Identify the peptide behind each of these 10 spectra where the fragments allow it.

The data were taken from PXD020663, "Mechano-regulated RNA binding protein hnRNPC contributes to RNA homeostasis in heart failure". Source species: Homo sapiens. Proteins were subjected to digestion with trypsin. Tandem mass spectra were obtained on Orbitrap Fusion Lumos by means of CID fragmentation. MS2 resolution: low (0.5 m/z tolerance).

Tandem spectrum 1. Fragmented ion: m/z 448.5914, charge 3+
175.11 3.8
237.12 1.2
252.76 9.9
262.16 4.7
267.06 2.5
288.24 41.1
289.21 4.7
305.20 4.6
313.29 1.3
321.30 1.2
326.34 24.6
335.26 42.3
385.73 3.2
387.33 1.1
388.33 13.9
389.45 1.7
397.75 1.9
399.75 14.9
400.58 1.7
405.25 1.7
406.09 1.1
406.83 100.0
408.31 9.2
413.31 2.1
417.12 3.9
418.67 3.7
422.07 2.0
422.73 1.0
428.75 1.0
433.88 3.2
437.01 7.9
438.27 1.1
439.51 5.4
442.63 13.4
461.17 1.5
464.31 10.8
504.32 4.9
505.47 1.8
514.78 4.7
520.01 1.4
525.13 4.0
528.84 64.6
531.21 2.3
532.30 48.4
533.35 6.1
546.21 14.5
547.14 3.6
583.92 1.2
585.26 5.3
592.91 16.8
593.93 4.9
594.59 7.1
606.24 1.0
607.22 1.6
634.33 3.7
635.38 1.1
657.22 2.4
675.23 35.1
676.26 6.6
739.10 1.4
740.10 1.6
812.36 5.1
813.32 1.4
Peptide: K(tmtpro)VHEEEIR, probable, 85%; or (tmtpro)-KVHEEEIR, unlikely, 5%
Labelled peaks (best match): 406.83 [y6^2] | 528.84 [b6^2] | 532.30 [b2] | 335.26 [b3^2] | 288.24 [y2] | 675.23 [y5] | 326.34 [b3-H2O^2] | 399.75 [b4^2] | 546.21 [y4] | 442.63 [prec-H2O^3] | 464.31 [b5^2] | 676.26 [y5 M+1] | 533.35 [b2 M+1] | 585.26 [b7^2] | 812.36 [y6] | 504.32 [a2] | 417.12 [y3] | 175.11 [y1] | 547.14 [y4 M+1] | 657.22 [y5-H2O] | 813.32 [y6 M+1]

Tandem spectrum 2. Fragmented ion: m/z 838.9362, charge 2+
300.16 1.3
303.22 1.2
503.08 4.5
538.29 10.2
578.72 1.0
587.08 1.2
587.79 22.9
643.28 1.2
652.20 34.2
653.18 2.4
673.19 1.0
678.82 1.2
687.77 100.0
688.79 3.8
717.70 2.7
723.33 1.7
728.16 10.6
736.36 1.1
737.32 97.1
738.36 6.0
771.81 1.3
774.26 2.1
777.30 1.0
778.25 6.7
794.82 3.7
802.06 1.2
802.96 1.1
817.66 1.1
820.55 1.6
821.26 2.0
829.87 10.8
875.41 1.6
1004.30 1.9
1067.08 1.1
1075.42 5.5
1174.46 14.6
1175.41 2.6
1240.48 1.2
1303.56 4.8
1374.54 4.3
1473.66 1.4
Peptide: (tmtpro)-LQEAEEAVEAVNA, probable, 90%
Labelled peaks: 1174.46 [b8] | 829.87 [prec-H2O^2] | 728.16 [b4-H2O] | 1075.42 [b7] | 1303.56 [b9] | 503.08 [y5] | 1374.54 [b10] | 1175.41 [b8 M+1] | 1473.66 [b11]

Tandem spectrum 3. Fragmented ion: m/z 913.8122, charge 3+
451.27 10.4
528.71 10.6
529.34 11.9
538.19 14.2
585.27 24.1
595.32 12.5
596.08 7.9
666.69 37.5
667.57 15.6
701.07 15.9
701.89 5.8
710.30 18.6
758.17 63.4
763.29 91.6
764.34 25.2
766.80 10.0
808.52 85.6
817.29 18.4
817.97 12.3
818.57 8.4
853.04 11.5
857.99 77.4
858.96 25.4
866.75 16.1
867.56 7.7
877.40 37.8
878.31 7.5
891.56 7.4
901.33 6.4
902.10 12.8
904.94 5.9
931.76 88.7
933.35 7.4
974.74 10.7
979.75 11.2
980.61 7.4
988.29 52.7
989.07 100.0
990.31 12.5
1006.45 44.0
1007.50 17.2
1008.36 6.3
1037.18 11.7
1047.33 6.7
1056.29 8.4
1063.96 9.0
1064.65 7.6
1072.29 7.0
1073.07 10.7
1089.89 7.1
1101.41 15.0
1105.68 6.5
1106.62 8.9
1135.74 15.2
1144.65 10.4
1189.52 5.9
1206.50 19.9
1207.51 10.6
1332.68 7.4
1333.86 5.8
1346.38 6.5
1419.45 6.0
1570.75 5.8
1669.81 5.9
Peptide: (tmtpro)-NAAHEDGGIYSLTVENPAGSK(tmtpro) via the M+1 peak, confident, 98%
Labelled peaks: 763.29 [y5] | 931.76 [b15^2] | 808.52 [b13-H2O^2] | 857.99 [b14-H2O^2] | 758.17 [b12-H2O^2 or b12-NH3^2] | 988.29 [b16^2] | 1006.45 [y7] | 877.40 [y6] | 666.69 [b10^2] | 764.34 [y5 M+1] | 585.27 [b9^2] | 1206.50 [y9] | 710.30 [b11^2] | 817.29 [b13^2] | 1007.50 [y7 M+1] | 866.75 [b14^2] | 1135.74 [b20-H2O^2] | 1101.41 [b19^2] | 538.19 [y2] | 595.32 [y3] | 1037.18 [b17^2] | 528.71 [b8^2] | 1207.51 [y9 M+1] | 1144.65 [b20^2] | 451.27 [y1] | 766.80 [b12^2] | 1063.96 [b18-NH3^2 or b18-H2O^2] | 1056.29 [b8] | 878.31 [y6 M+1] | 1332.68 [b10] | 1089.89 [y18^2] | 1072.29 [b18^2] | 1105.68 [y8] | 1419.45 [b11] | 1189.52 [y9-NH3] | 1333.86 [b10 M+1]

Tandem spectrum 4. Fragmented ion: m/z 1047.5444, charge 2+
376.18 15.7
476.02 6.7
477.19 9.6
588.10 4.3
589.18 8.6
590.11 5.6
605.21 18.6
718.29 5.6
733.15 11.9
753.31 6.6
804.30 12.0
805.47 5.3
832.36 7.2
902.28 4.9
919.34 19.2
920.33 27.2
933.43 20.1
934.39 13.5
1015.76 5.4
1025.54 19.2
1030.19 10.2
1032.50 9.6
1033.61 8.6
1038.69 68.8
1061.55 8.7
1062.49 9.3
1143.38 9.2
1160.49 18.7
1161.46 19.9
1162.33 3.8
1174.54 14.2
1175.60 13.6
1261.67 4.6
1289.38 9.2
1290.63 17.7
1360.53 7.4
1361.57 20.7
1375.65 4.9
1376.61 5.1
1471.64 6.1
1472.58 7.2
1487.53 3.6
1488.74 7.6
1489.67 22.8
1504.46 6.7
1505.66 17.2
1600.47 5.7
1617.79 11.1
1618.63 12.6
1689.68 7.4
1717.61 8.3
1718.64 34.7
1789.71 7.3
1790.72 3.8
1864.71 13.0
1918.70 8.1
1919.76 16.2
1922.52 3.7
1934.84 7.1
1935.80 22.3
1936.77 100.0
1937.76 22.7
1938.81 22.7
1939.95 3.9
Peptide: (tmtpro)-ATQQAEQLSNELATER via the M+1 peak, confident, 98%
Labelled peaks: 933.43 [b6] | 919.34 [y8] | 1160.49 [y10] | 605.21 [b3] | 376.18 [b1] | 1174.54 [b8] | 934.39 [b6 M+1] | 1618.63 [b12 M+1] | 804.30 [b5] | 1617.79 [b12] | 1032.50 [y9] | 477.19 [b2] | 1143.38 [y10-NH3] | 1061.55 [b7] | 589.18 [y5] | 1717.61 [y15] | 1488.74 [y13] | 1360.53 [y12] | 1789.71 [b14] | 832.36 [y7] | 476.02 [y4] | 1471.64 [y13-NH3] | 718.29 [y6] | 805.47 [b5 M+1] | 1376.61 [b10 M+1] | 902.28 [y8-NH3] | 1375.65 [b10] | 1261.67 [b9] | 588.10 [b3-NH3] | 1790.72 [b14 M+1] | 1487.53 [b11-NH3]

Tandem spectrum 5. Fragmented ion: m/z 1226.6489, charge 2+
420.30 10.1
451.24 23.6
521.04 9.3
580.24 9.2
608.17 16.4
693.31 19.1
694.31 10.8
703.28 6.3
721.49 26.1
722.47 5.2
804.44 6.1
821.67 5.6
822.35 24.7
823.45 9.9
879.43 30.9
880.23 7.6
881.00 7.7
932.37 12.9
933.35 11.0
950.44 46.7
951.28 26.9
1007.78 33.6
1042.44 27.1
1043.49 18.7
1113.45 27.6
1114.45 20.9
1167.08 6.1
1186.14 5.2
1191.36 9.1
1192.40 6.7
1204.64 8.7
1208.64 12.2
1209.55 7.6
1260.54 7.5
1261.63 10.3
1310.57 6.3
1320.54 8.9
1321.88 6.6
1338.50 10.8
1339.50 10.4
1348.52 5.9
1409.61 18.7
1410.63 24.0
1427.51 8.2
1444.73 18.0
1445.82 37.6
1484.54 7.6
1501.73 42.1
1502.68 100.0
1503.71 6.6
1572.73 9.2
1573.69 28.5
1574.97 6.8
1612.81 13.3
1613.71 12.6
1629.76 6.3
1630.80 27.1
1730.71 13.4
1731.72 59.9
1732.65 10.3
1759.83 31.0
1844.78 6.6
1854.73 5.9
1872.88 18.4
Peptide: (tmtpro)-DTSITQGPSFAYGELEK(tmtpro) via the M+1 peak, confident, 99%
Labelled peaks: 950.44 [b6] | 1501.73 [y11] | 879.43 [y5] | 1113.45 [y7] | 1042.44 [y6] | 951.28 [b6 M+1] | 721.49 [b4] | 822.35 [y4 or b5] | 451.24 [y1] | 1114.45 [y7 M+1] | 693.31 [y3] | 1409.61 [b11] | 1043.49 [y6 M+1] | 1444.73 [y10] | 608.17 [b3] | 1730.71 [y13] | 1612.81 [y12-NH3 or b13-NH3] | 932.37 [b6-H2O] | 1338.50 [b10] | 694.31 [y3 M+1] | 1339.50 [b10 M+1] | 420.30 [b1] | 580.24 [y2 or a3] | 1572.73 [b12] | 1320.54 [b10-H2O] | 1484.54 [y11-NH3] | 1260.54 [y8] | 703.28 [b4-H2O] | 1310.57 [a10] | 1854.73 [b15-NH3] | 722.47 [b4 M+1]

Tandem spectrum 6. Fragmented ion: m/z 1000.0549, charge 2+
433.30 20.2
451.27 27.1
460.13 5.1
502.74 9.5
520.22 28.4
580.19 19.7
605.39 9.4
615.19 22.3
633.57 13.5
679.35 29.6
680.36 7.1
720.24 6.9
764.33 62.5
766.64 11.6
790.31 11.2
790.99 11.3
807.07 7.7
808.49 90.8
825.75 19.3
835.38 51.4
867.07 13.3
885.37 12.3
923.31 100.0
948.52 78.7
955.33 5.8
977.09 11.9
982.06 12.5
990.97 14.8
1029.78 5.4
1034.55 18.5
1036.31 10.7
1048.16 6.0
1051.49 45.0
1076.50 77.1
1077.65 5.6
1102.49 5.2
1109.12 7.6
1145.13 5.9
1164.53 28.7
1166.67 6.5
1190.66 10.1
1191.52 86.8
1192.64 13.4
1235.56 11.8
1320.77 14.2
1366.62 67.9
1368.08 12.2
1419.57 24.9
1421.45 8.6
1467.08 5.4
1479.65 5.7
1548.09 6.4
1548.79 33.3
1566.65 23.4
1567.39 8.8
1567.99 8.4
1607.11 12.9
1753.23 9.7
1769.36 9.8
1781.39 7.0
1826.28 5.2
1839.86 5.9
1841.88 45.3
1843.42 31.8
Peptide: (tmtpro)-QSIMAIQN(deam)EVEK(tmtpro), confident, 99%
Labelled peaks: 923.31 [y5] | 808.49 [y4] | 1191.52 [b8] | 948.52 [b6] | 1076.50 [b7] | 1366.62 [y9] | 764.33 [b4] | 835.38 [b5] | 1051.49 [y6] | 1548.79 [b11] | 679.35 [y3] | 1164.53 [y7] | 520.22 [b2] | 451.27 [y1] | 1419.57 [b10] | 1566.65 [y11] | 615.19 [b3-H2O] | 433.30 [b1 or y1-H2O] | 580.19 [y2] | 990.97 [prec-H2O^2] | 1192.64 [b8 M+1] | 1235.56 [y8] | 790.31 [y4-H2O] | 605.39 [a3] | 680.36 [y3 M+1] | 1479.65 [y10] | 1077.65 [b7 M+1]

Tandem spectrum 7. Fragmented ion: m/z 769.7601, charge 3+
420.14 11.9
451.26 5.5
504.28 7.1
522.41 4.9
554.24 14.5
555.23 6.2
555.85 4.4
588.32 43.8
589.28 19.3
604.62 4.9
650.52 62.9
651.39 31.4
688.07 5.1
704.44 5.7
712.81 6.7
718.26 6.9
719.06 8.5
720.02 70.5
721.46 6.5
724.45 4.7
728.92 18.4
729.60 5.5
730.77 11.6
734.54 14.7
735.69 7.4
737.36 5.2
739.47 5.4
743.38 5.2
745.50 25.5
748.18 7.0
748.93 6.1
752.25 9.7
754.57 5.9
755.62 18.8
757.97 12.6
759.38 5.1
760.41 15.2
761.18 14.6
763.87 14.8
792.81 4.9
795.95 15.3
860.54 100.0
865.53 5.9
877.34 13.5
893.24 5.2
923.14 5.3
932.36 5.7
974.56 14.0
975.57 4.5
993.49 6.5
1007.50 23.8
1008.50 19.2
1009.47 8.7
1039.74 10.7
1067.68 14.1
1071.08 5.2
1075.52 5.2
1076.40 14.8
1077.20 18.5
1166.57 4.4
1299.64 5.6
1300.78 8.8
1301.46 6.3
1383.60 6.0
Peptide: (tmtpro)-SPVPPGPAPPLQFYPQGPR via the M+1 peak, possible, 55%; or something unlisted, possible, 45%
Labelled peaks: 650.52 [y11^2] | 588.32 [b3] | 1007.50 [b8] | 589.28 [b3 M+1] | 1008.50 [b8 M+1] | 795.95 [b13^2] | 734.54 [y13^2] | 554.24 [y5] | 974.56 [y8-H2O] | 877.34 [b14^2] | 555.23 [y5 M+1] | 1299.64 [y11] | 975.57 [y8-H2O M+1]

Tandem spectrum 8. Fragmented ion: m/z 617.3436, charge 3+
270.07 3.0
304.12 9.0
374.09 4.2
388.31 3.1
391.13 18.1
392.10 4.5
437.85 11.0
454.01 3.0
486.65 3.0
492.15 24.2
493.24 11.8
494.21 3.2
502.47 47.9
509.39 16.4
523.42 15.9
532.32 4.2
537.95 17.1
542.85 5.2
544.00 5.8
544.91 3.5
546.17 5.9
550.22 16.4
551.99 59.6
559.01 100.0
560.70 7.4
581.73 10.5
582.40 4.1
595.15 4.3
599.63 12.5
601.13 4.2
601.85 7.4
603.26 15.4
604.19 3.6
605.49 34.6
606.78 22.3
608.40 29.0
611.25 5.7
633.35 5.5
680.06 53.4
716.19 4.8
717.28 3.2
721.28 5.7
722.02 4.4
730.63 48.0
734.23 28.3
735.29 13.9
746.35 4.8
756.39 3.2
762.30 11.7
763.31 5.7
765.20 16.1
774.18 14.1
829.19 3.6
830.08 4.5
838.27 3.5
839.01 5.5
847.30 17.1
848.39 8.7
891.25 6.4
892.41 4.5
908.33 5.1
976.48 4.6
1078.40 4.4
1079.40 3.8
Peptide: K(tmtpro)LAEQELIETSER, likely, 65%; or (tmtpro)-KLAEQELIETSER, unlikely, 30%
Labelled peaks (best match): 559.01 [b7^2] | 680.06 [b9^2] | 730.63 [b10^2] | 502.47 [b6^2] | 608.40 [y10-H2O^2] | 734.23 [y6] | 492.15 [y4] | 606.78 [b8-NH3^2 or b8-H2O^2] | 391.13 [y3] | 847.30 [y7] | 550.22 [b7-NH3^2 or b7-H2O^2] | 603.26 [y5-H2O] | 774.18 [b11^2] | 735.29 [y6 M+1] | 437.85 [b5^2] | 304.12 [y2] | 848.39 [y7 M+1] | 546.17 [b2] | 746.35 [b4] | 976.48 [y8] | 392.10 [y3 M+1]

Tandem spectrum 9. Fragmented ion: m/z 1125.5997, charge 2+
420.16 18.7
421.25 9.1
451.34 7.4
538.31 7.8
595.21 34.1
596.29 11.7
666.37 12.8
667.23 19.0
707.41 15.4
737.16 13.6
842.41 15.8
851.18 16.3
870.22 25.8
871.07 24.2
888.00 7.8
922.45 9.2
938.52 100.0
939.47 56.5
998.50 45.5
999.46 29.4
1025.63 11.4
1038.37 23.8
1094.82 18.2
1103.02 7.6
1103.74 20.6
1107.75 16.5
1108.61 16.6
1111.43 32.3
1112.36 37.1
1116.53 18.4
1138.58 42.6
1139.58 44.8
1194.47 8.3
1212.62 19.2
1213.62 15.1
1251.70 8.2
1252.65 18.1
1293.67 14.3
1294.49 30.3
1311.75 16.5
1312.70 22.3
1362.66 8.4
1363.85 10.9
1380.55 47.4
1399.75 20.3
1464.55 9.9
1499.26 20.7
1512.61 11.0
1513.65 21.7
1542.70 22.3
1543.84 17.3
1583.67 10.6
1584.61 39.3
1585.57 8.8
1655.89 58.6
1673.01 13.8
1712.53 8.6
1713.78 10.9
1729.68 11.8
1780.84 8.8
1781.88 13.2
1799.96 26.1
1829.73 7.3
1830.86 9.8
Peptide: (tmtpro)-DTGEYQITVSN(deam)AAGSK(tmtpro), likely, 65%; or (tmtpro)-DTGEYQITVSNAAGSK(tmtpro) via the M+1 peak, unlikely, 25%
Labelled peaks (best match): 1655.89 [b13] | 1380.55 [y11] | 998.50 [b6] | 1139.58 [y9] | 1584.61 [b12] | 595.21 [y3] | 1111.43 [b7] | 1294.49 [b9-NH3] | 999.46 [b6 M+1] | 1799.96 [b15] | 870.22 [b5] | 1038.37 [y8] | 1513.65 [b11] | 1212.62 [b8] | 420.16 [b1] | 1116.53 [prec-H2O^2] | 1252.65 [y10] | 1311.75 [b9] | 842.41 [a5] | 707.41 [b4] | 1213.62 [b8 M+1] | 1293.67 [b9-H2O] | 1673.01 [y13] | 737.16 [y5] | 1781.88 [b15-H2O] | 666.37 [y4] | 1729.68 [y14] | 596.29 [y3 M+1] | 1830.86 [y15] | 922.45 [y7-NH3] | 1585.57 [b12 M+1] | 1362.66 [y11-H2O] | 1194.47 [b8-H2O] | 538.31 [y2] | 451.34 [y1]

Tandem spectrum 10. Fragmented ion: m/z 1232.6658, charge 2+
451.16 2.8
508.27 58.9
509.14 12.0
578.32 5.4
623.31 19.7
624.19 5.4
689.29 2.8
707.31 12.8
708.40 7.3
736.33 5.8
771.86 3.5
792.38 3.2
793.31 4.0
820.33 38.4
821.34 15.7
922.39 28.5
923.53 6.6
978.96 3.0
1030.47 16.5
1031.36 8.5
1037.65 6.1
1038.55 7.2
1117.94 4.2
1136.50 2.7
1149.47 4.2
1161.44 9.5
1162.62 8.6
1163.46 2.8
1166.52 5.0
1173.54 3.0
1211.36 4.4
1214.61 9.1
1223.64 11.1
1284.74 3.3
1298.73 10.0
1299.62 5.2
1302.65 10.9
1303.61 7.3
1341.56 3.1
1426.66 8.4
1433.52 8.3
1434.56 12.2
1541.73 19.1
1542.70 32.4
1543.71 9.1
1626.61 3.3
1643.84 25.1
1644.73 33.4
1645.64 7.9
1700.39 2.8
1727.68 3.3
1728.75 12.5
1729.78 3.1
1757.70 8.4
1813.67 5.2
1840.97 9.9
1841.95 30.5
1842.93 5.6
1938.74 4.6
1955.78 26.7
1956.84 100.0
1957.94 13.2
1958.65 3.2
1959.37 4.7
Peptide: (tmtpro)-SVSELPIMHQDWLN(deam)GK(tmtpro) via the M+1 peak, probable, 90%
Labelled peaks: 508.27 [y2] | 820.33 [b5] | 922.39 [y5] | 1955.78 [b14] | 1643.84 [y11] | 623.31 [y3] | 1541.73 [b11] | 1030.47 [b7] | 821.34 [b5 M+1] | 707.31 [b4] | 509.14 [y2 M+1] | 1302.65 [y8] | 1298.73 [b9] | 1840.97 [b13] | 1161.44 [b8] | 1162.62 [b8 M+1] | 1031.36 [b7 M+1] | 1426.66 [b10] | 1433.52 [y9] | 1303.61 [y8 M+1] | 708.40 [b4 M+1] | 923.53 [y5 M+1] | 1037.65 [y6] | 736.33 [y4] | 624.19 [y3 M+1] | 578.32 [b3] | 1299.62 [b9 M+1] | 1938.74 [b14-NH3] | 1727.68 [b12] | 1626.61 [y11-NH3] | 1284.74 [y8-H2O] | 792.38 [a5] | 451.16 [y1] | 689.29 [b4-H2O]